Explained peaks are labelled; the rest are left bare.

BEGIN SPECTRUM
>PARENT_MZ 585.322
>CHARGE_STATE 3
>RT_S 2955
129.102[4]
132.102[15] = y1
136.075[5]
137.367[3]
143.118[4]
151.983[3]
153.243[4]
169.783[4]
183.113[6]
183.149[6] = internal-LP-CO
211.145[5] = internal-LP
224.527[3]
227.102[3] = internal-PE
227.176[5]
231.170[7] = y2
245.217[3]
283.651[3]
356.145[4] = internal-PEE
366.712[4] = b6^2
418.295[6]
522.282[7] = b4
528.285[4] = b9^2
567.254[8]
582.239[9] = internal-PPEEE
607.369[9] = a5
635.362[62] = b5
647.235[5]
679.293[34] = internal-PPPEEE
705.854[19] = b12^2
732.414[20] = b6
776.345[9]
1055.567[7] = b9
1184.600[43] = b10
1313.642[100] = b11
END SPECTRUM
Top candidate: IRDHLPPPEEEPLVL
How sure: high, 99%
Molecular formula: C80H128N20O24
Theoretical neutral mass: 1752.9410 Da
Bonds covered: 9 of 14
Taxon: Homo sapiens
Measured neutral mass: 1752.944 Da
Residues whose order the peaks leave open: I1-H4, P7-E9

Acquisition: Source species: Homo sapiens. Sample details: material: ovarian tumor tissue; clinical group: high-grade serous ovarian carcinoma; extract: MHC class I immunoprecipitated peptides (W6/32). Note that the peptides were measured with no protease digestion. Source instrument: Q Exactive HF.